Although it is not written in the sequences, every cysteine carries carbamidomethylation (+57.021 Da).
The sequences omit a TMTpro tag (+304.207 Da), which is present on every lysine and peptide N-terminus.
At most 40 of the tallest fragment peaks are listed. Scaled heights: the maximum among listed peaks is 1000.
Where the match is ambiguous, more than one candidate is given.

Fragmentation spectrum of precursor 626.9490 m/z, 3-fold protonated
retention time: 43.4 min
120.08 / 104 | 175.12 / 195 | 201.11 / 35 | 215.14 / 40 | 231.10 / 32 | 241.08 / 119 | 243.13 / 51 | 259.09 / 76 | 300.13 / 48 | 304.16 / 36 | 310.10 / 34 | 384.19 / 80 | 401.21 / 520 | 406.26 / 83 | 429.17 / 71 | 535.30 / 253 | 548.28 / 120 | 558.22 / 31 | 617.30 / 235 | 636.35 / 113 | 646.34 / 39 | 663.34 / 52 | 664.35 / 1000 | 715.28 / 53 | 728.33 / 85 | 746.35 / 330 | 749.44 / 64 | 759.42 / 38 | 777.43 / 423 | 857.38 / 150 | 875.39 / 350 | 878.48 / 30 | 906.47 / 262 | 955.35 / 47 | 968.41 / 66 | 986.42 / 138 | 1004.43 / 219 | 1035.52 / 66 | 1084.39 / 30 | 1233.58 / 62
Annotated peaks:
120.08  F immonium
175.12  y1
201.11  y3^2
215.14  int EL-28
231.10  int EE-28
241.08  int EE-18
243.13  int EL
259.09  int EE
304.16  y2
384.19  y3-17
401.21  y3
406.26  b1
535.30  b2
548.28  y4
617.30  y5-98
636.35  a3
646.34  b3-18
664.35  b3
715.28  y5
746.35  y6-98
749.44  a4
759.42  b4-18
777.43  b4
875.39  y7-98
878.48  a5
906.47  b5
955.35  y7-18
1004.43  y8-98
1035.52  b6
1084.39  y8-18
1233.58  b8-98
Interpretation: TEELEEES(ph)FPER - 0.99
Error: -0.3 ppm; Protein match: Thyroid hormone receptor-associated protein 3 (THRAP3, Q9Y2W1); Taxon: Homo sapiens; Observed mass: 1877.825 Da; Residues whose order the peaks leave open: none

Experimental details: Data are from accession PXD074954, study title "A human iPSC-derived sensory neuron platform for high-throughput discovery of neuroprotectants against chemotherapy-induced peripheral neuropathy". The sample was sourced from Homo sapiens. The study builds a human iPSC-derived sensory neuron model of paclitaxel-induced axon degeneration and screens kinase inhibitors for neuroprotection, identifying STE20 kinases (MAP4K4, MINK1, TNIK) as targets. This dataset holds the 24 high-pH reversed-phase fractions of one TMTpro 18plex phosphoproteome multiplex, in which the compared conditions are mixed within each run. Conditions of this sample: run type: fraction series; extract: Fe-NTA phosphopeptide enrichment; fraction: 5. Protein digestion was performed with trypsin. The mass spectrometer used was Orbitrap Ascend, with HCD as the fragmentation method.